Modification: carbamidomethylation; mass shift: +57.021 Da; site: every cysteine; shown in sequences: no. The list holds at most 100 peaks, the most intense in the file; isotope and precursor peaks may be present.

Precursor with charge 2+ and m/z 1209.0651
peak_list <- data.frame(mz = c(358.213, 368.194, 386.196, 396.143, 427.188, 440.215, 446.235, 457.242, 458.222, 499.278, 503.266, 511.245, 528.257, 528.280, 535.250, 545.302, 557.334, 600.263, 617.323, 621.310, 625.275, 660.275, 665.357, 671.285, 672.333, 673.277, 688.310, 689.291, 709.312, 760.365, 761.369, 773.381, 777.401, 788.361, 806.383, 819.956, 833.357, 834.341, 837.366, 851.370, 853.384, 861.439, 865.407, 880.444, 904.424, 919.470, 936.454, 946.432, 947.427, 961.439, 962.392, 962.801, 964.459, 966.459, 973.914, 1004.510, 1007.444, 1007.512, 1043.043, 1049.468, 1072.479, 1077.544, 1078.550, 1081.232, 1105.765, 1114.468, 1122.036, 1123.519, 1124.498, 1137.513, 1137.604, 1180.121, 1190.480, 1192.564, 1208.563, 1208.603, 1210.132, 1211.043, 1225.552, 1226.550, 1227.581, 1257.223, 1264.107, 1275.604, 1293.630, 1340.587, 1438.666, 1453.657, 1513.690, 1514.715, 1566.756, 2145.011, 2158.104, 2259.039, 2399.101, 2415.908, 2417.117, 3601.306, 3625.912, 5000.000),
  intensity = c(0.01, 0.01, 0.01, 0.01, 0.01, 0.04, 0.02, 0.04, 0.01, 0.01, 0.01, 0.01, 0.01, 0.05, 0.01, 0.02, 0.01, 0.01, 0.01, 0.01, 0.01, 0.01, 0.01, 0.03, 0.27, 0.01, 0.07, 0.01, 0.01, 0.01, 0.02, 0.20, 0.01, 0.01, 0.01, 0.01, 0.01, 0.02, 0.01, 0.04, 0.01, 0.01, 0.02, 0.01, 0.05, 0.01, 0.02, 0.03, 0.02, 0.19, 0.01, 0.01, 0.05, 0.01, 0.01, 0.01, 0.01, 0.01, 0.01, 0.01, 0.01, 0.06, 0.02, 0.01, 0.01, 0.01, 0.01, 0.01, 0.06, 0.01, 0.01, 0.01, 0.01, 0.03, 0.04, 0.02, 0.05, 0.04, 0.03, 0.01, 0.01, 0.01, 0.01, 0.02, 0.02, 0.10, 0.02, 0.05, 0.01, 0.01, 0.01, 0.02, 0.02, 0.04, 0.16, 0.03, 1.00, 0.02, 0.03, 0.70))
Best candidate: SANLAACYLIDTYGMTPEEAAR
Confidence: 99%
Could also be: none close
Modifications: only the fixed ones
Molecular formula: C103H161N27O36S2
Precursor error: +4.9 ppm
Matched intensity: 62%
Bond coverage: 16 of 21
Residues whose order the peaks leave open: S1-A2, P17-E18, E19-R22
Peak identities:
- b4-H2O, 368.19
- b4, 386.20
- b5-NH3, 440.22
- y4, 446.24
- b5, 457.24
- b6-NH3, 511.25
- b6, 528.28
- b7-NH3, 671.29
- y6, 672.33
- b7, 688.31
- y7, 773.38
- b8-H2O, 833.36
- b8-NH3, 834.34
- b8, 851.37
- y15^2, 865.41
- y8, 904.42
- b9-H2O, 946.43
- y9, 961.44
- b9, 964.46
- y18-H2O^2, 1007.44
- b10, 1077.54
- b10 iso1, 1078.55
- y10, 1124.50
- b11, 1192.56
- y11, 1225.55
- y11 iso1, 1226.55
- b12-H2O, 1275.60
- b12, 1293.63
- y12, 1340.59
- b13-H2O, 1438.67
- y13, 1453.66
- b14, 1513.69
- y14, 1566.76
- y19, 2145.01
- y20, 2259.04
- parent, 2417.12

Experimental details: Sample organism: Adineta vaga. Sample details: material: whole animal soluble protein extract. For digestion, trypsin was used. MS used: timsTOF Pro.